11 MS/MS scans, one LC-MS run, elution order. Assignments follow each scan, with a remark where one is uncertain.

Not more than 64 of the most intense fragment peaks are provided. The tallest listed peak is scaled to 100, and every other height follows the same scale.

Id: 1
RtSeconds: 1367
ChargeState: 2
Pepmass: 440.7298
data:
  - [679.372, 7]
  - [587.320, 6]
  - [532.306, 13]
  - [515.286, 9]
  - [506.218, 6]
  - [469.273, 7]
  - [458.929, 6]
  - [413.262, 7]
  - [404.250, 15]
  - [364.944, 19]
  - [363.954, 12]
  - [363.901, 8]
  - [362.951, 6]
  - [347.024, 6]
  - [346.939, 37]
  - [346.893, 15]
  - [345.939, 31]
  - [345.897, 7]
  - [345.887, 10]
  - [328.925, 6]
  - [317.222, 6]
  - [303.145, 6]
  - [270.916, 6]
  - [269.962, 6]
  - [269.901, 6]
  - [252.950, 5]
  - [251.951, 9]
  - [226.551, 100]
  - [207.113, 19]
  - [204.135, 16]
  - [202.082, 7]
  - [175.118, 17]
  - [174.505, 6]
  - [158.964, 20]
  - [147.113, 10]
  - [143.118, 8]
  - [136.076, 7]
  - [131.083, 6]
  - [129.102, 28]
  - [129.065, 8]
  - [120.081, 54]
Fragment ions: [(147.113, "y(1)"), (204.135, "y(2)"), (317.222, "y(3)"), (404.250, "y(4)"), (532.306, "y(5)"), (679.372, "y(6)"), (202.082, "b(3)"), (129.102, "y(1)-H2O"), (515.286, "y(5)-NH3"), (120.081, "immonium F")]
Candidate: GGSFQSLGK
ID confidence: near certain
PTMs: none | Order not shown by the fragments: G1-S3

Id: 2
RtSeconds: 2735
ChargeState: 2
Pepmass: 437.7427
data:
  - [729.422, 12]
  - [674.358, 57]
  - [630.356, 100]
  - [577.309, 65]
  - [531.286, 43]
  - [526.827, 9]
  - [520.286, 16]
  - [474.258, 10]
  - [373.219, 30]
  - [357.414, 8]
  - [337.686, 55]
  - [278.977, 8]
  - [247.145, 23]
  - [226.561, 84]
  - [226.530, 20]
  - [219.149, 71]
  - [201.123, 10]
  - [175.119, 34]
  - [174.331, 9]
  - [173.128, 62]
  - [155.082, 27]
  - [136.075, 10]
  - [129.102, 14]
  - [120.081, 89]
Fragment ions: [(175.119, "y(1)"), (373.219, "y(3)"), (520.286, "y(4)"), (577.309, "y(5)"), (674.358, "y(6)"), (337.686, "y(6)++"), (201.123, "b(2)"), (173.128, "a(2)"), (155.082, "int. PG"), (120.081, "immonium F")]
Candidate: SLPGFPTR
ID confidence: near certain
PTMs: none | Order not shown by the fragments: S1-L2, P6-T7

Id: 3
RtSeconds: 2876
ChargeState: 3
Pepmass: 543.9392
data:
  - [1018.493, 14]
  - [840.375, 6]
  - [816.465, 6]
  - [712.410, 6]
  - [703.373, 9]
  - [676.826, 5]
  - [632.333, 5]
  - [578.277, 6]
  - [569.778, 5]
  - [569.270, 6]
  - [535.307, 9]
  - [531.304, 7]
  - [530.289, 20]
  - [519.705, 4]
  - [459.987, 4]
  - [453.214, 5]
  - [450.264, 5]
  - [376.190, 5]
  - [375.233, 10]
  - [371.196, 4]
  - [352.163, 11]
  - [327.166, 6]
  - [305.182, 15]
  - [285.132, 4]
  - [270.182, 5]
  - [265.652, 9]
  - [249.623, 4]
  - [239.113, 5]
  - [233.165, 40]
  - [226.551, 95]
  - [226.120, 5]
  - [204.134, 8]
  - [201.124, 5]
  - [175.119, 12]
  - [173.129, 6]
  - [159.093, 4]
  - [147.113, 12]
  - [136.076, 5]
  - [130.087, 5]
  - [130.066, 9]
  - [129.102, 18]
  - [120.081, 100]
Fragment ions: [(147.113, "y(1)"), (204.134, "y(2)"), (305.182, "y(3)"), (530.289, "y(5)"), (265.652, "y(5)++"), (1018.493, "y(9)"), (578.277, "y(10)++"), (376.190, "b(3)"), (129.102, "y(1)-H2O"), (130.087, "y(1)-NH3"), (569.270, "y(10)-H2O++"), (569.778, "y(10)-NH3++"), (676.826, "y(12)-NH3++"), (233.165, "a(2)"), (226.120, "int. PQ"), (239.113, "int. HT"), (327.166, "int. PQT"), (352.163, "int. DVH"), (120.081, "immonium F"), (159.093, "immonium W")]
Candidate: FIDVHTSWNPQTGK
ID confidence: near certain
PTMs: none | Source protein: Uncharacterized protein (FOMPIDRAFT_1062930, S8DQJ9) | Location: 161-174 | Order not shown by the fragments: F1-D3, T6-N9, P10-Q11

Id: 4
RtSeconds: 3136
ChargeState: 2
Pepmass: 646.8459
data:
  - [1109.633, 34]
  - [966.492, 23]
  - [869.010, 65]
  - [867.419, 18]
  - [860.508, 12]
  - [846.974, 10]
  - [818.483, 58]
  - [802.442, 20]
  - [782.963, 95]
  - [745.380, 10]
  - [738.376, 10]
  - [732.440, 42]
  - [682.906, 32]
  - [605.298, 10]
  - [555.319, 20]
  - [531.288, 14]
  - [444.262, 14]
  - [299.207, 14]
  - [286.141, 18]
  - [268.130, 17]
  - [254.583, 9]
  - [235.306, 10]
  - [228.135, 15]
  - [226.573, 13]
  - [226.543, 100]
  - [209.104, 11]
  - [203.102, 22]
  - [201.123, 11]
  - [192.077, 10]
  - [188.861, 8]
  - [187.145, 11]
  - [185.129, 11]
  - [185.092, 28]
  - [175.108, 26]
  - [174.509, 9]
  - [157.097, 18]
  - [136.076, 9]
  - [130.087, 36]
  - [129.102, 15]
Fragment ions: [(738.376, "y(6)"), (867.419, "y(7)"), (966.492, "y(8)"), (228.135, "b(3)"), (555.319, "b(6)"), (136.076, "immonium Y")]
Candidate: LGGVVEYGTELR
ID confidence: very likely
PTMs: none | Source protein: FAD-binding domain-containing protein (FOMPIDRAFT_142547, S8FBC7) | Location: 52-63 | Order not shown by the fragments: L1-G3, Y7-R12

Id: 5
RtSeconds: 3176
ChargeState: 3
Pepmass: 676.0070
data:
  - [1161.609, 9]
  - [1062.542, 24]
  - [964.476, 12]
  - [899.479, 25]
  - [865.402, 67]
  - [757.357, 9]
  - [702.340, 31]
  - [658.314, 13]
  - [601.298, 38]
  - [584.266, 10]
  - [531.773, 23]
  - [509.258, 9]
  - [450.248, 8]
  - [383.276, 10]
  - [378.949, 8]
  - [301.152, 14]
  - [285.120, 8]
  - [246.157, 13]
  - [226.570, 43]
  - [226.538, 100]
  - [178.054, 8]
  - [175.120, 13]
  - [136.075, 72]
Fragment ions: [(175.120, "y(1)"), (246.157, "y(2)"), (601.298, "y(5)"), (301.152, "y(5)++"), (702.340, "y(6)"), (865.402, "y(7)"), (964.476, "y(8)"), (383.276, "b(3)"), (899.479, "b(8)"), (450.248, "b(8)++"), (1062.542, "b(9)"), (531.773, "b(9)++"), (1161.609, "b(10)"), (584.266, "y(5)-NH3"), (136.075, "immonium Y")]
Candidate: LLRPTM(ox)GNYVYTPEEAR
ID confidence: near certain
PTMs: oxidation on M6 | Source protein: Probable quinone oxidoreductase (FOMPIDRAFT_120340, S8DXX7) | Location: 276-292 | Order not shown by the fragments: L1-R3, P4-N8, P13-E15

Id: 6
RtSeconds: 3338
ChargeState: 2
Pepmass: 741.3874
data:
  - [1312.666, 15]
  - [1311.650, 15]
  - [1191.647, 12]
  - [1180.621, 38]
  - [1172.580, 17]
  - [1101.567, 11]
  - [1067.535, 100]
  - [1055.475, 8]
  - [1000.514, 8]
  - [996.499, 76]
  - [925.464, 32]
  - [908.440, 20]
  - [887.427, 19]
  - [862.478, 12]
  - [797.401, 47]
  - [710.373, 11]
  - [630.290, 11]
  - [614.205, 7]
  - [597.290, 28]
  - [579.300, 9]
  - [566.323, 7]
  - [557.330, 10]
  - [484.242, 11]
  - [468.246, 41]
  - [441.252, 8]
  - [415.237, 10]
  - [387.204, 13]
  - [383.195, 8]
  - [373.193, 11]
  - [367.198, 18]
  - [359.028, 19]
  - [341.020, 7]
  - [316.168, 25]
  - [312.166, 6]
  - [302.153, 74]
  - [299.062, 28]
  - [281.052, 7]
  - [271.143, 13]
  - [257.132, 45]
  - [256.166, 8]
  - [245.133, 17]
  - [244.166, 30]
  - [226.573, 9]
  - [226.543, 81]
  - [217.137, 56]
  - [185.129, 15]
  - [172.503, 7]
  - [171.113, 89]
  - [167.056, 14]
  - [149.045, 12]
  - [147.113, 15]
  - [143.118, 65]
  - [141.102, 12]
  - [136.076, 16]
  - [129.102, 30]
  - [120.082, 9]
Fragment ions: [(147.113, "y(1)"), (367.198, "y(3)"), (468.246, "y(4)"), (597.290, "y(5)"), (710.373, "y(6)"), (797.401, "y(7)"), (925.464, "y(8)"), (996.499, "y(9)"), (1067.535, "y(10)"), (1180.621, "y(11)"), (1311.650, "y(12)"), (171.113, "b(2)"), (302.153, "b(3)"), (415.237, "b(4)"), (129.102, "y(1)-H2O"), (908.440, "y(8)-NH3"), (143.118, "a(2)"), (185.129, "int. LA"), (217.137, "int. ML-CO"), (245.133, "int. ML"), (256.166, "int. LAA"), (271.143, "int. AAQ"), (316.168, "int. MLA"), (387.204, "int. MLAA"), (136.076, "immonium Y")]
Candidate: AVMLAAQSIETGYK
ID confidence: near certain
PTMs: none | Source protein: acetyl-CoA C-acetyltransferase (FOMPIDRAFT_1025840, S8DPX5) | Location: 122-135 | Order not shown by the fragments: A1-V2, G12-Y13

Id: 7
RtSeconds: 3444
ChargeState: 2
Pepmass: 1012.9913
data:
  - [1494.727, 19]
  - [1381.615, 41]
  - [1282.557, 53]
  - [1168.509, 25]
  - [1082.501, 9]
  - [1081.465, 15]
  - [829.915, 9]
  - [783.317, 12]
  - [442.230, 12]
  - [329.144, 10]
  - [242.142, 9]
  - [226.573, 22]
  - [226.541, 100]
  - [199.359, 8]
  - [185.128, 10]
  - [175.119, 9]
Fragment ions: [(175.119, "y(1)"), (783.317, "y(6)"), (1081.465, "y(9)"), (1168.509, "y(10)"), (1282.557, "y(11)"), (1381.615, "y(12)"), (1494.727, "y(13)"), (185.128, "b(2)"), (442.230, "b(5)-H2O")]
Candidate: AITSSALVNSGQIC(cam)MSTER
ID confidence: very likely
PTMs: carbamidomethylation on C14 | Source protein: Aldehyde dehydrogenase domain-containing protein (FOMPIDRAFT_1131822, S8DT42) | Location: 279-297 | Order not shown by the fragments: A1-I2, T3-A6, G11-I13, C14-E18

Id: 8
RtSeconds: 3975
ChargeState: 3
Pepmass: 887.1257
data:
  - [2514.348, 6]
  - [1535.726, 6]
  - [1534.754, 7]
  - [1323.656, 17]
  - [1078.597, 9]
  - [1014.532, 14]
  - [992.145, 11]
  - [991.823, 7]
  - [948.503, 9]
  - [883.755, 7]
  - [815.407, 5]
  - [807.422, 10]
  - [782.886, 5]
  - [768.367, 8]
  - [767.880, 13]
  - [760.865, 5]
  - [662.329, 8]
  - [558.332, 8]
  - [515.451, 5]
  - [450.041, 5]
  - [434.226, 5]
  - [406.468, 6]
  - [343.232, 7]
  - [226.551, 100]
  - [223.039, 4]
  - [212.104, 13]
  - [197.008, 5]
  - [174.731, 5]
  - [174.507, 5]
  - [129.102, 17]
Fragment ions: [(434.226, "y(4)"), (807.422, "y(7)"), (1078.597, "y(10)"), (558.332, "b(6)"), (1014.532, "b(11)"), (129.102, "y(1)-H2O"), (782.886, "b(17)-NH3++")]
Candidate: KGGTITPANSSPLNDGASALILM(ox)SAEK
ID confidence: toss-up

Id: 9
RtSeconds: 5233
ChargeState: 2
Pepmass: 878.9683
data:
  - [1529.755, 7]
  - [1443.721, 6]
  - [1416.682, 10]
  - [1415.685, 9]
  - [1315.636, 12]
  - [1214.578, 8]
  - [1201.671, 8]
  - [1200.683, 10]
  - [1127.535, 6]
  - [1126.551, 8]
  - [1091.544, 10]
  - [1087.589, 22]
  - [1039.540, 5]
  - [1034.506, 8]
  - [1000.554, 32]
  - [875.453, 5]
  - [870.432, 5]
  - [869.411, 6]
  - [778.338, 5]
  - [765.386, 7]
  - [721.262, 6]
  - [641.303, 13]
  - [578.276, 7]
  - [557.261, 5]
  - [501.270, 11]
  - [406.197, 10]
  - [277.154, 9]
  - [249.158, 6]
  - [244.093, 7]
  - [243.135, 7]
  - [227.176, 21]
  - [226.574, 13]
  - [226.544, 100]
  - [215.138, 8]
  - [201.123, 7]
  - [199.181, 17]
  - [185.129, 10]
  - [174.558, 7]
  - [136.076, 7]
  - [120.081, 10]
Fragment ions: [(578.276, "y(5)"), (1000.554, "y(9)"), (1087.589, "y(10)"), (1200.683, "y(11)"), (185.129, "b(2)"), (557.261, "b(5)")]
Candidate: ALENELSPLVIMASNR
ID confidence: very likely
PTMs: none | Order not shown by the fragments: A1-L2, E3-E5, P8-I11, M12-R16

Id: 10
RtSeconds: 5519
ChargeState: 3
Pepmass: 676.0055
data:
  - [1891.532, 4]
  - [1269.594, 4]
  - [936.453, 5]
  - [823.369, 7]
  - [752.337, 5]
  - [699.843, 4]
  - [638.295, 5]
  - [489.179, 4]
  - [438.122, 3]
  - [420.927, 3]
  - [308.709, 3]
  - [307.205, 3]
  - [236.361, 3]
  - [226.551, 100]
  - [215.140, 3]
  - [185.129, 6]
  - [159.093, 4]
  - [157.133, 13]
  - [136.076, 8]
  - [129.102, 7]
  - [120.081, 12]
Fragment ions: [(638.295, "y(5)"), (752.337, "y(6)"), (823.369, "y(7)"), (936.453, "y(8)"), (1269.594, "y(10)"), (185.129, "b(2)"), (157.133, "a(2)"), (120.081, "immonium F"), (136.076, "immonium Y"), (159.093, "immonium W")]
Candidate: ALDETVKWFLANYDNAR
ID confidence: very likely
PTMs: none | Source protein: GDP-L-fucose synthase (FOMPIDRAFT_1122425, S8E779) | Location: 306-322 | Order not shown by the fragments: A1-L2, D3-K7, W8-F9, Y13-R17

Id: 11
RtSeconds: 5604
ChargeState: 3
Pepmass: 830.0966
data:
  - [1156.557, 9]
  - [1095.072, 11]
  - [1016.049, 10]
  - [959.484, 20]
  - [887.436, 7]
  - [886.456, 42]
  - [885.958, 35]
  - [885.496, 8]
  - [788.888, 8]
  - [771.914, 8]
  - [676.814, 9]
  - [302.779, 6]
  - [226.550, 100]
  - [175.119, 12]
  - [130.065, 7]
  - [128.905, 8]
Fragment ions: [(175.119, "y(1)"), (771.914, "y(13)++"), (885.958, "y(15)++"), (959.484, "y(16)++"), (1016.049, "y(17)++"), (1095.072, "y(19)++"), (887.436, "y(7)-NH3"), (886.456, "y(15)++ isotope")]
Candidate: LADGTLFPMPITLDVSREDIER
ID confidence: very likely
PTMs: none | Source protein: Sulfate adenylyltransferase (MET3, S8FH60) | Location: 73-94 | Order not shown by the fragments: L1-D3, G4-T5, P8-M9, P10-E21

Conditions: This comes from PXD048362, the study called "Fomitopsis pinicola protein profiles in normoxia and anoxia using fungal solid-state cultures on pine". The sample was sourced from Fomitopsis pinicola. Digestion of the proteins employed trypsin. Instrument for these spectra: Orbitrap Exploris 480.